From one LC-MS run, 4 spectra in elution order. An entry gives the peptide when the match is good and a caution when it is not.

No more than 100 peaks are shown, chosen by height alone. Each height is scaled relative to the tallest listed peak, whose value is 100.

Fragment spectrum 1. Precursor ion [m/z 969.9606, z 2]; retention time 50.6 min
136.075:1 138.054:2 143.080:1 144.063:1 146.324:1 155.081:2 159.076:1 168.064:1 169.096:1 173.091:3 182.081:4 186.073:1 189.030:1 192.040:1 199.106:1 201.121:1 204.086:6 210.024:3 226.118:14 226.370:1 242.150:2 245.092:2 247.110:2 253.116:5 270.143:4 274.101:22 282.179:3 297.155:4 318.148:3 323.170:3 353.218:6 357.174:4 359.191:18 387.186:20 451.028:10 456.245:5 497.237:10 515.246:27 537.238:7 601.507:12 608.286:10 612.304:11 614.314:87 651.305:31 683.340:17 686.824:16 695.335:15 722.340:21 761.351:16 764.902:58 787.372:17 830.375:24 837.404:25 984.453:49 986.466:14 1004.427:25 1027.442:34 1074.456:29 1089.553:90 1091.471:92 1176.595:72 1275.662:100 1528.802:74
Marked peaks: y1 at 182.081, y2 at 253.116, b2 at 159.076, b3 at 274.101, b4 at 387.186, b5 at 515.246, b6 at 614.314, b7 at 761.351, b10 at 1004.427, b11 at 1091.471, b5-H2O at 497.237, b11-NH3 at 1074.456, a4 at 359.191, internal PLA at 282.179, internal VM[Oxidation]A at 318.148, internal PLAA at 353.218, internal DIQ at 357.174, internal DIQV at 456.245, Y immonium at 136.075
Likeliest peptide: SADIQVM[Oxidation]AGDSPLAAATAAY
Confidence: highly likely, 90%
Mods: oxidation on M7; Order not shown by the fragments: S1-A2, A8-D10, P12-A18

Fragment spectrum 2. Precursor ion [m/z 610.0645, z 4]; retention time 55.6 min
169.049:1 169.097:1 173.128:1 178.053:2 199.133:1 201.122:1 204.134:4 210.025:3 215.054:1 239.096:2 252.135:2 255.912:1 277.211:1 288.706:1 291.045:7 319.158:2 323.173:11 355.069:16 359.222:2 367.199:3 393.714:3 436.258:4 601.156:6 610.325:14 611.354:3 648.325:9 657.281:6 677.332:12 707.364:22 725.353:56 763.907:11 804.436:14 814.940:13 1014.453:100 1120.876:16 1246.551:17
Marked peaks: y2 at 204.134, y3 at 319.158, y9 at 1014.453, y12²⁺ at 648.325, y14²⁺ at 725.353, b8 at 804.436, b4-NH3 at 367.199, internal AP at 169.097, internal SL-CO at 173.128, internal SL at 201.122, internal PGP at 252.135, internal APGP at 323.173, internal PGPAI at 436.258
Likeliest peptide: QLAAYVASLAPGPAIPDGQYLDGK and a sodium ion in place of a proton (+21.982 Da), position not fixed by the fragments
Confidence: about even, 40%

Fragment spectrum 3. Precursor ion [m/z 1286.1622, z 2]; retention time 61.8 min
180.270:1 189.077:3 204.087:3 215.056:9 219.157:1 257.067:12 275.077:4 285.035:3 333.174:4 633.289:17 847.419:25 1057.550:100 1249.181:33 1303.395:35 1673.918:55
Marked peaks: y3 at 333.174, y6 at 633.289, y8 at 847.419, y10 at 1057.550
Likeliest peptide: GIIQALTSAGVANDAMPIITGQDGEK with an M+1 precursor
Confidence: about even, 60%

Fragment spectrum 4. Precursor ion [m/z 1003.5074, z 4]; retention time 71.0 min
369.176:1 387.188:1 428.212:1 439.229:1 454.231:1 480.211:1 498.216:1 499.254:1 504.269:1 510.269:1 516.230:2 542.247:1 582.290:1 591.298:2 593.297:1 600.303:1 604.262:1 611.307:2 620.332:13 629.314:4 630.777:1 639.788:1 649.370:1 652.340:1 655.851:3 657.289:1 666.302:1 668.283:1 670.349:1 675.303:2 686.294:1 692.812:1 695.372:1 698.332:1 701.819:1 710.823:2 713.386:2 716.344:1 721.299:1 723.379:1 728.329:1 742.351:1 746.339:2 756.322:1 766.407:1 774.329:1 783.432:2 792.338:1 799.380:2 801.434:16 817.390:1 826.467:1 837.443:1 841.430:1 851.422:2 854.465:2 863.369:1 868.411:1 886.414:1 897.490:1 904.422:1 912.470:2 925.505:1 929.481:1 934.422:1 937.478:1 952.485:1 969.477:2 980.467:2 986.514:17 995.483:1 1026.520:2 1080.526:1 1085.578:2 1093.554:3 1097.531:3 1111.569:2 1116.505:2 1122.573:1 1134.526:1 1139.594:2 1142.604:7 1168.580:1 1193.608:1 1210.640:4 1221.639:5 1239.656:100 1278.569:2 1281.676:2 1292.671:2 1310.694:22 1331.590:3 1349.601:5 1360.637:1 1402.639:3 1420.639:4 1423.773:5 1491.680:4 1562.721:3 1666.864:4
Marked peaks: y4 at 504.269, y5 at 591.298, y7 at 801.434, y9 at 986.514, y10 at 1085.578, y11 at 1142.604, y12 at 1239.656, y12²⁺ at 620.332, y13 at 1310.694, y13²⁺ at 655.851, y14 at 1423.773, y16 at 1666.864, b4 at 387.188, b5 at 516.230, b6 at 629.314, b7 at 716.344, b8 at 817.390, b9 at 904.422, b13 at 1278.569, b14 at 1349.601, b15 at 1420.639, b16 at 1491.680, b17 at 1562.721, y8-NH3 at 912.470, y12-H2O at 1221.639, b4-H2O at 369.176, b5-H2O at 498.216, b6-H2O at 611.307, b7-H2O at 698.332, b8-H2O at 799.380, b9-H2O at 886.414, b11-H2O at 1116.505, b14-H2O at 1331.590, b15-H2O at 1402.639, internal LADQ at 428.212, internal PGVGQ at 439.229, internal PISDE at 542.247
Likeliest peptide: DLGTEISTSTESGAAAAGQQITALADQLAPGVGQPISDELK
Confidence: highly likely, 90%
Mods: none; Order not shown by the fragments: D1-T4, T10-G13, G18-A25, D26-Q27, G33-Q34, P35-I36, D38-K41

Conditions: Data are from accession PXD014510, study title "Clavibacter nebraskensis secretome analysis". In terms of species, the sample is from Clavibacter nebraskensis NCPPB 2581. Cells removed by centrifugation and filtration; filtrate concentrated (10 kDa), TCA-acetone precipitation, reduction, alkylation, dialysis, trypsin digestion, C18 desalting; nanoLC (C18, 120 min gradient) Q Exactive. Sample conditions: material: bacterial secretome; strain: DOAB232 (weakly aggressive); medium: tomato xylem sap (non-host). Enzyme: trypsin. The spectra were recorded on Q Exactive.